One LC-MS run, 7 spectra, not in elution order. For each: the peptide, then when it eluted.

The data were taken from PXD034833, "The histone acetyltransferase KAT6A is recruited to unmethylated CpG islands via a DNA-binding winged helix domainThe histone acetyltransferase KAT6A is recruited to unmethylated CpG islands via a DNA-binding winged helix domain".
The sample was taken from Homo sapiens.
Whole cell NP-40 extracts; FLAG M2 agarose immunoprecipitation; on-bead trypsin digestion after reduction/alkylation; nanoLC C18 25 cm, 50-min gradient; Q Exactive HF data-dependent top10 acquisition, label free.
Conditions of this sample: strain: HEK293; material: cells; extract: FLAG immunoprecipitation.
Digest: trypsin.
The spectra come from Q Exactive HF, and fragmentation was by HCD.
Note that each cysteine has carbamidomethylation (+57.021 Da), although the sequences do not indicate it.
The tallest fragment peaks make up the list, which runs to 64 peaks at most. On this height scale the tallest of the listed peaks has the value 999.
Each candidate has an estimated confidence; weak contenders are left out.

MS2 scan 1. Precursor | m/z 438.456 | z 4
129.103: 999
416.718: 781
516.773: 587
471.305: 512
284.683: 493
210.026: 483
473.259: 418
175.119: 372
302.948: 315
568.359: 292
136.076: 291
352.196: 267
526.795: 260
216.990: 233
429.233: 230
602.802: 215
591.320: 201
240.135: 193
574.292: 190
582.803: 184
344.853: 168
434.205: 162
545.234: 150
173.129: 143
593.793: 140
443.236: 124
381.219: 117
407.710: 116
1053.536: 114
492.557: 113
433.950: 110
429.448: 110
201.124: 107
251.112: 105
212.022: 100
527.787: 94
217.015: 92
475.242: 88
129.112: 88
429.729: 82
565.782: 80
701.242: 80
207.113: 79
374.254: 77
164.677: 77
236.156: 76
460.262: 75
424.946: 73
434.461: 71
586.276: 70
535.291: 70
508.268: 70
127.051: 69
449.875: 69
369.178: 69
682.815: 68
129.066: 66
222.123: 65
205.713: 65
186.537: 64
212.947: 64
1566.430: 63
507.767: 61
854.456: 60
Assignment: EKECGDSLEKDRER (prob. 99%)
Ions assigned: y1 175.119 | y3 460.262 | y5²⁺ 352.196 | y6²⁺ 416.718 | y7²⁺ 473.259 | y8²⁺ 516.773 | y8³⁺ 344.853 | y9²⁺ 574.292 | y10²⁺ 602.802 | y11²⁺ 682.815 | y3-NH3 443.236 | y3-NH3²⁺ 222.123 | y6-H2O²⁺ 407.710 | y8-H2O²⁺ 507.767 | y8-NH3²⁺ 508.268 | y9-NH3²⁺ 565.782 | y10-H2O²⁺ 593.793 | b2-H2O 240.135 | b3-H2O 369.178 | p-H2O⁴⁺ 433.950 | p-NH3⁴⁺ 434.205 | imm R 129.112
tR = 23.0 min

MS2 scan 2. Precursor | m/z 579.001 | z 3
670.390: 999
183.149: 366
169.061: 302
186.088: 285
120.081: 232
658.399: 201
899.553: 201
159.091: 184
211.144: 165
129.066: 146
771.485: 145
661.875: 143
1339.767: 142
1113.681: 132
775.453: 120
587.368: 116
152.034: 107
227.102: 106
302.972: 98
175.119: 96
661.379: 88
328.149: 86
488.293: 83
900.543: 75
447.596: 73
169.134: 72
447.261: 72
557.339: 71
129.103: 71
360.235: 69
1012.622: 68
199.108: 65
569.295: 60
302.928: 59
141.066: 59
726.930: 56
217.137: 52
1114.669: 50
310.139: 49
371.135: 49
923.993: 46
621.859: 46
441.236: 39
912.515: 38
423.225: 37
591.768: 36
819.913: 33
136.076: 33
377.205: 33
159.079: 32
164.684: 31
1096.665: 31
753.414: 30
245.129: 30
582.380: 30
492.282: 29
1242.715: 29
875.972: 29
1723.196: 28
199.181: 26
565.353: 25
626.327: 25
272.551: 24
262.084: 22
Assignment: GQPLPETLQLAVQGKR (prob. 99%)
Ions assigned: y1 175.119 | y3 360.235 | y4 488.293 | y5 587.368 | y6 658.399 | y7 771.485 | y8 899.553 | y9 1012.622 | y10 1113.681 | y10²⁺ 557.339 | y11 1242.715 | y11²⁺ 621.859 | y12 1339.767 | y12²⁺ 670.390 | y13²⁺ 726.930 | y14²⁺ 775.453 | b2 186.088 | y12-H2O²⁺ 661.379 | y12-NH3²⁺ 661.875 | b2-NH3 169.061 | PL-CO internal 183.149 | PE-CO internal 199.108 | PL internal 211.144 | PE internal 227.102 | PET-H2O internal 310.139 | PET internal 328.149 | LPET internal 441.236 | PETLQ internal 569.295
tR = 59.2 min

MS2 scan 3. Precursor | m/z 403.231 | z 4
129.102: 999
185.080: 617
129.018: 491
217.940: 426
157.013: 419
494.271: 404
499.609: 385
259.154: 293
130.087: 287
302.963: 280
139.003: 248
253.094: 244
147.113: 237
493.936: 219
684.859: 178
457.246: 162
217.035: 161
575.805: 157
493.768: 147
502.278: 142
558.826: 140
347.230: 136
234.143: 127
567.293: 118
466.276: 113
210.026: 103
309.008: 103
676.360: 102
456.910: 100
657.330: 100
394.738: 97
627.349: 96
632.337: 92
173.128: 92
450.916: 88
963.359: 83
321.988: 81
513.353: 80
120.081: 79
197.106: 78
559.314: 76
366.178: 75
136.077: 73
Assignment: IKDHLQSGRLDLSK (prob. 99%)
Ions assigned: y1 147.113 | y2 234.143 | y3 347.230 | y7²⁺ 394.738 | y9²⁺ 502.278 | y10²⁺ 558.826 | y11²⁺ 627.349 | y12²⁺ 684.859 | y12³⁺ 456.910 | y13³⁺ 499.609 | b4 494.271 | b11²⁺ 632.337 | y1-H2O 129.102 | y1-NH3 130.087 | y9-NH3²⁺ 493.768 | y12-NH3²⁺ 676.360 | a4 466.276 | DHL internal 366.178 | y12³⁺+i 457.246
tR = 37.5 min

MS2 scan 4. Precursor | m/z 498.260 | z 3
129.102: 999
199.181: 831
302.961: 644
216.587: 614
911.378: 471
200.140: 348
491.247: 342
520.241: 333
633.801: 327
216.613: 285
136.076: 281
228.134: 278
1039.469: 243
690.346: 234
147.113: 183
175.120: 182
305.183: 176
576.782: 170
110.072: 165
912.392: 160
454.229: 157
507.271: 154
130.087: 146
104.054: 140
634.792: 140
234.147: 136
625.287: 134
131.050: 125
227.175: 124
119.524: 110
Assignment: LLNLKDSSMADASK (prob. 99%)
Ions assigned: y1 147.113 | y2 234.147 | y3 305.183 | y5 491.247 | y9 911.378 | y10 1039.469 | y10²⁺ 520.241 | y11²⁺ 576.782 | y12²⁺ 633.801 | y13²⁺ 690.346 | b2 227.175 | y1-H2O 129.102 | y1-NH3 130.087 | y12-NH3²⁺ 625.287 | a2 199.181 | LN-CO internal 200.140 | LN internal 228.134 | imm M 104.054
tR = 47.8 min

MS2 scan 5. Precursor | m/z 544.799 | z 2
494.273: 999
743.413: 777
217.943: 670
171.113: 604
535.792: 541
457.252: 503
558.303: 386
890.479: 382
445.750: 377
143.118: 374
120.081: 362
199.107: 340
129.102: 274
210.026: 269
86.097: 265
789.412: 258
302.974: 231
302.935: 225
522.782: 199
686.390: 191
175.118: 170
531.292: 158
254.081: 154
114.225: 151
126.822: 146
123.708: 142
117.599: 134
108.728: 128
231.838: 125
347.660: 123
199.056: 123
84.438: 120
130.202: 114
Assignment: TPFGKTPGQR (prob. 99%)
Ions assigned: y1 175.118 | y4 457.252 | y5 558.303 | y6 686.390 | y7 743.413 | y8 890.479 | y8²⁺ 445.750 | y9²⁺ 494.273 | b2 199.107 | b5 531.292 | a2 171.113 | p-H2O²⁺ 535.792 | imm F 120.081
tR = 32.6 min

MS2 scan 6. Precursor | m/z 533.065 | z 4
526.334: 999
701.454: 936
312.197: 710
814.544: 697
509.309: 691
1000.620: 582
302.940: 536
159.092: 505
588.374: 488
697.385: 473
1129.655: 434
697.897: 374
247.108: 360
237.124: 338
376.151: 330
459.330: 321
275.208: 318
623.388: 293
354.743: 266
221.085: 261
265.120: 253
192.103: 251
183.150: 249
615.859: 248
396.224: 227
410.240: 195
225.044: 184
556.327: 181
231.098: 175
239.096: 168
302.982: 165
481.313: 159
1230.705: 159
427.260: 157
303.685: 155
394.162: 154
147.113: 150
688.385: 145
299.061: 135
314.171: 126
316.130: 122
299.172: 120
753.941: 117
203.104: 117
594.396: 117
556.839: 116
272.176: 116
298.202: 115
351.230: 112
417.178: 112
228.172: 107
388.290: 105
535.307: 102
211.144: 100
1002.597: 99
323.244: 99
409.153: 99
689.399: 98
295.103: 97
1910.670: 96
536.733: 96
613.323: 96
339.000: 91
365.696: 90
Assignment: VKLANPLYTEWILEAIKK (prob. 99%)
Ions assigned: y1 147.113 | y2 275.208 | y3 388.290 | y4 459.330 | y5 588.374 | y6 701.454 | y6²⁺ 351.230 | y7 814.544 | y8 1000.620 | y9 1129.655 | y10 1230.705 | y10²⁺ 615.859 | y11²⁺ 697.385 | y12²⁺ 753.941 | y13³⁺ 535.307 | b2 228.172 | b5 526.334 | b6 623.388 | b6²⁺ 312.197 | y9-H2O²⁺ 556.327 | y11-H2O²⁺ 688.385 | b2-NH3 211.144 | b3-H2O 323.244 | b5-NH3 509.309 | b6-NH3²⁺ 303.685 | TE-CO internal 203.104 | TE internal 231.098 | YT-CO internal 237.124 | YT-H2O internal 247.108 | YT internal 265.120 | LAN internal 299.172 | LEA internal 314.171 | EW internal 316.130 | YTE-H2O internal 376.151 | YTE internal 394.162 | LANP internal 396.224 | TEW internal 417.178 | imm W 159.092
tR = 71.7 min

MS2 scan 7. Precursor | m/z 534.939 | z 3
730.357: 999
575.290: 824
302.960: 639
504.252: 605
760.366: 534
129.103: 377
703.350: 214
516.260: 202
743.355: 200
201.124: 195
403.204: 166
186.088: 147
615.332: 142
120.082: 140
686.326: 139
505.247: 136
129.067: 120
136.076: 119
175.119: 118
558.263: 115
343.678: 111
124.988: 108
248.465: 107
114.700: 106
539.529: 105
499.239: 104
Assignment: KCNLVDIGQATNNR (prob. 99%)
Ions assigned: y1 175.119 | y3 403.204 | y4 504.252 | y5 575.290 | y6 703.350 | y7 760.366 | b4 516.260 | b5 615.332 | b6 730.357 | y5-NH3 558.263 | y6-NH3 686.326 | b4-NH3 499.239 | GQ internal 186.088
tR = 43.7 min